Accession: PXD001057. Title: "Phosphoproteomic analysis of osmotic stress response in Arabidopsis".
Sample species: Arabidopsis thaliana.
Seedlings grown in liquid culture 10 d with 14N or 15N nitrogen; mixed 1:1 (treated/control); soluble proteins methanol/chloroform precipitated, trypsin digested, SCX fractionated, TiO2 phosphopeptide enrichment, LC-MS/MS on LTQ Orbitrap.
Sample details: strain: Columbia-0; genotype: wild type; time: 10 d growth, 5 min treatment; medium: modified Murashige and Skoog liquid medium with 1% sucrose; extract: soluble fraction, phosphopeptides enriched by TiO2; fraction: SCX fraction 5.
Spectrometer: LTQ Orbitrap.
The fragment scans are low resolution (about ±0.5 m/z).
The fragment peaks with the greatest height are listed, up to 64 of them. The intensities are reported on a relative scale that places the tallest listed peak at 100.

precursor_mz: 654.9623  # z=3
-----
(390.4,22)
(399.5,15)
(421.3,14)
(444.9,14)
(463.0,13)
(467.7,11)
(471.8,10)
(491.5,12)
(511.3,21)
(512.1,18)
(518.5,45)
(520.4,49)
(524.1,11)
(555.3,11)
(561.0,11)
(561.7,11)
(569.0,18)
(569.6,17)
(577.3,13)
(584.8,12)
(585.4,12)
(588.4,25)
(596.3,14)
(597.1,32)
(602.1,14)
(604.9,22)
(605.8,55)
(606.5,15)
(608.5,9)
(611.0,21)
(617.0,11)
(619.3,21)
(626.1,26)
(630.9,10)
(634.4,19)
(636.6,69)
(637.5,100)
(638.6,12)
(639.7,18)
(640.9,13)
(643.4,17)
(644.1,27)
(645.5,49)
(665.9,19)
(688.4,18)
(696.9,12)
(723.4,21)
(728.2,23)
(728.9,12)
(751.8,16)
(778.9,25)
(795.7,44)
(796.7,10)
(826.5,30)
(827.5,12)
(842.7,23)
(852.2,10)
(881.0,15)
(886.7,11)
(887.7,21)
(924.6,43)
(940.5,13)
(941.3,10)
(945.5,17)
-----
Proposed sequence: none found